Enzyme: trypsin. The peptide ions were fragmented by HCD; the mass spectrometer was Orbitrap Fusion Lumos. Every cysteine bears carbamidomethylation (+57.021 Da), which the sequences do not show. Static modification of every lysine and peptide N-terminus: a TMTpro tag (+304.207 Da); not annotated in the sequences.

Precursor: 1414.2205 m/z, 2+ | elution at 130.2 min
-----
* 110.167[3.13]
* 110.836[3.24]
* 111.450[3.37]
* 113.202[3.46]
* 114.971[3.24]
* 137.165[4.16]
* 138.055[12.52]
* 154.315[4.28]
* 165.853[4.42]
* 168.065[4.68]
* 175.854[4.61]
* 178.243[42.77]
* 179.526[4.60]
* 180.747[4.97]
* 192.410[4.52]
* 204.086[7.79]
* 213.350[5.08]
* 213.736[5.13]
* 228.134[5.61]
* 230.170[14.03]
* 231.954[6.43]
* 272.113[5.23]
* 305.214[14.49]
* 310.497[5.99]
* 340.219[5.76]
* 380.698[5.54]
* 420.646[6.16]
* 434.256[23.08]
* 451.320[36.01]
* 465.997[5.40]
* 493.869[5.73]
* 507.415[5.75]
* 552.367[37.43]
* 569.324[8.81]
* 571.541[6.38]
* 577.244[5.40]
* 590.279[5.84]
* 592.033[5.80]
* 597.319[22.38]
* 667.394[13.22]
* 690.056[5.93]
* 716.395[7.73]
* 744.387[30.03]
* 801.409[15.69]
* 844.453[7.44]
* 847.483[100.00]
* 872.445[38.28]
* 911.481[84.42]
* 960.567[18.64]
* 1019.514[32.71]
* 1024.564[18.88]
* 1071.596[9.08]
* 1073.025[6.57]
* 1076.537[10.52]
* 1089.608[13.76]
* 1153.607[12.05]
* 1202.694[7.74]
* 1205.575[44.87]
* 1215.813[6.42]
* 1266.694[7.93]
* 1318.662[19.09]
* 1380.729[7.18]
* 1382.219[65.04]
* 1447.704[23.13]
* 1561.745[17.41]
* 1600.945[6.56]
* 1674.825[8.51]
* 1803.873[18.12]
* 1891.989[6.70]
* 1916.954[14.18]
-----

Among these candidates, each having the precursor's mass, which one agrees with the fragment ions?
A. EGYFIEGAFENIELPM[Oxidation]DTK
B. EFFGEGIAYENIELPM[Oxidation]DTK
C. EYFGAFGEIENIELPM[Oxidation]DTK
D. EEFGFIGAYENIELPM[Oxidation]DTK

Choice C (EYFGAFGEIENIELPM[Oxidation]DTK). How many b and y ions does each candidate match? 16 for A, 16 for B, 22 for C and 16 for D.

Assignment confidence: confident, 99%
Annotation:
228.134 → internal NI
305.214 → intact tag
434.256 → b1
451.320 → y1
552.367 → y2
569.324 → a2
597.319 → b2
667.394 → y3
716.395 → a3
744.387 → b3
801.409 → b4
844.453 → a5
847.483 → y5-CH4SO
872.445 → b5
911.481 → y5
960.567 → y6-CH4SO
1019.514 → b6
1024.564 → y6
1076.537 → b7
1089.608 → y7-CH4SO
1153.607 → y7
1202.694 → y8-CH4SO
1205.575 → b8
1266.694 → y8
1318.662 → b9
1380.729 → y9
1382.219 → prec-CH4SO 2+
1447.704 → b10
1561.745 → b11
1674.825 → b12
1803.873 → b13
1891.989 → y14-CH4SO
1916.954 → b14